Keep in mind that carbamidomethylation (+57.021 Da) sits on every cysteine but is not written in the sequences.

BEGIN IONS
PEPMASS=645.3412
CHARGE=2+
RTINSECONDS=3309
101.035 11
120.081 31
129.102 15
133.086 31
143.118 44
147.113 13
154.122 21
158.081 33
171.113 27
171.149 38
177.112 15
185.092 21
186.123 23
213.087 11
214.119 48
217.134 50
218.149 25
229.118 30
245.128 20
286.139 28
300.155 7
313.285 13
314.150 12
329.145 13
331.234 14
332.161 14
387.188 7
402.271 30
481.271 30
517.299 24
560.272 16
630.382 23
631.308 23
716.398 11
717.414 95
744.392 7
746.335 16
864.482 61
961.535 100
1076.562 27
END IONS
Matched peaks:
  147.113 y1+
  218.149 y2+
  331.234 y3+
  402.271 y4+
  517.299 y5+
  630.382 y6+
  717.414 y7+
  864.482 y8+
  961.535 y9+
  481.271 y9++
  1076.562 y10+
  101.035 b1+
  214.119 b2+
  329.145 b3+
  129.102 y1-H2O+
  186.123 a2+
  185.092 internal DP-CO
  213.087 internal DP
  217.134 internal PF-CO
  229.118 internal ID
  245.128 internal PF
  300.155 internal LDA
  314.150 internal PFS-H2O
  332.161 internal PFS
  387.188 internal SLDA
  560.272 internal PFSLD
  631.308 internal PFSLDA
  120.081 F immonium
Peptide candidates:
* (+43.01)-GIDPFSLDALAK (prob. 80%)

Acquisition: The analysed material came from Mus musculus. Experimental condition: strain: NIH3T3; material: cell lysate; extract: biotinylated 20(S)-hydroxycholesterol probe pulldown. The sample was digested using trypsin. Fragment ions were generated by HCD.